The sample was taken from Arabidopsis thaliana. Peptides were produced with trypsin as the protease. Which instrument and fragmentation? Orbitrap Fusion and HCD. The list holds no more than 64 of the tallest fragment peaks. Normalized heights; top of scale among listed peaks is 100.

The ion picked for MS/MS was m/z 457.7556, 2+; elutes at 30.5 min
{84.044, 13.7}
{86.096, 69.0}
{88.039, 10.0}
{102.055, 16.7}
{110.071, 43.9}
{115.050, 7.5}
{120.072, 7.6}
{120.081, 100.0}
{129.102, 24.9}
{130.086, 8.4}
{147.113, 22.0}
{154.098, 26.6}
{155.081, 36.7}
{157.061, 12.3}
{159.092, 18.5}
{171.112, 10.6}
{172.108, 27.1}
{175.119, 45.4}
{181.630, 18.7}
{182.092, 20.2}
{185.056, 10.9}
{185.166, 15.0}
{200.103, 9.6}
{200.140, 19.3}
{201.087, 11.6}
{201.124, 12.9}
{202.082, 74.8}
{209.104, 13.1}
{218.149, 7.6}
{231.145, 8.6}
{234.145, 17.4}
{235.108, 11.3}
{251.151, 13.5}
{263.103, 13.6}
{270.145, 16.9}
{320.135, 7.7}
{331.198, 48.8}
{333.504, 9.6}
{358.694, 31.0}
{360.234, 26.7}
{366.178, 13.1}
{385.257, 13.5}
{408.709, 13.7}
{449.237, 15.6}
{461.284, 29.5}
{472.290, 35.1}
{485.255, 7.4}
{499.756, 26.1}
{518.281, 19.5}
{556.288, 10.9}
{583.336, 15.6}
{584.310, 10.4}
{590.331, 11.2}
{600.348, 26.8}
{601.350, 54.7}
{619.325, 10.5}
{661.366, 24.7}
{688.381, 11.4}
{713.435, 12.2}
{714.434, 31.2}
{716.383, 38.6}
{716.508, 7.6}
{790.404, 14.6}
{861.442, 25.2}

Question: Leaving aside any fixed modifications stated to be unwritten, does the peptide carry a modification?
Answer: No modifications to list.

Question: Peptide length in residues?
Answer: A total of 8 residues.

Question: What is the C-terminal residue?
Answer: Arginine [R].

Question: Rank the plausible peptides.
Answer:
- SNIQSPIR: 0.99

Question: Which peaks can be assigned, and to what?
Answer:
imm. Q-NH3	84.044
imm. L/I	86.096
y1	175.119
b2-NH3	185.056
b2	202.082
y3	385.257
y4	472.290
y5	600.348
y6	713.435

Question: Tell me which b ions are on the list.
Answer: b2.

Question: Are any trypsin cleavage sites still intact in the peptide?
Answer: None.

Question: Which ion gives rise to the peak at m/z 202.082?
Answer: Ion: b2. m/z: 202.082. Corresponds to the first 2 residues (SN), charge 1+.

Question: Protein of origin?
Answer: Acylamino-acid-releasing enzyme (AARE, Q84LM4), residues 471 to 478 (other genes whose proteins hold it: 4).